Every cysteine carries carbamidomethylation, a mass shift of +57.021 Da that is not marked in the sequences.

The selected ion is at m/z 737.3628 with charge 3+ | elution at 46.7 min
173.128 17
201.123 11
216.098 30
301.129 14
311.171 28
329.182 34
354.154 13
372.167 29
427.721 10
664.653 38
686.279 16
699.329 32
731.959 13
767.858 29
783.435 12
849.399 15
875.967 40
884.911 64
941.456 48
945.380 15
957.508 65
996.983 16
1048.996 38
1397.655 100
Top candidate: LSQLAYHPLK[GG]MQSCYEK
Est. probability: 99%
Other candidates: none
Mods: a diglycine remnant of ubiquitin on K10 | Theoretical neutral mass: 2209.0660 Da | Precursor mass error: +0.3 ppm | Share of listed intensity explained: 74% | From protein: Protein Niban 2 (Niban2, Q8R1F1) | Precursor neutral mass: 2209.067 Da
Ions assigned: 1397.655 [y10], 884.911 [y13^2], 941.456 [y14^2], 1048.996 [y16^2], 329.182 [b3], 699.329 [y10^2], 216.098 [internal-SQ], 372.167 [internal-AYH], 767.858 [y11^2], 311.171 [b3-H2O], 173.128 [a2], 996.983 [y15-NH3^2], 686.279 [y5], 849.399 [y12^2], 945.380 [y7], 301.129 [internal-YH], 201.123 [b2]

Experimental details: This sample is of Mus musculus origin. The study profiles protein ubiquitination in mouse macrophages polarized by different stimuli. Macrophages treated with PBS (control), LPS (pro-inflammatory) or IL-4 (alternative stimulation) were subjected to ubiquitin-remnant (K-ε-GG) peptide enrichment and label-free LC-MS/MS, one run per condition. Enzyme: trypsin. These are HCD spectra acquired on Q Exactive.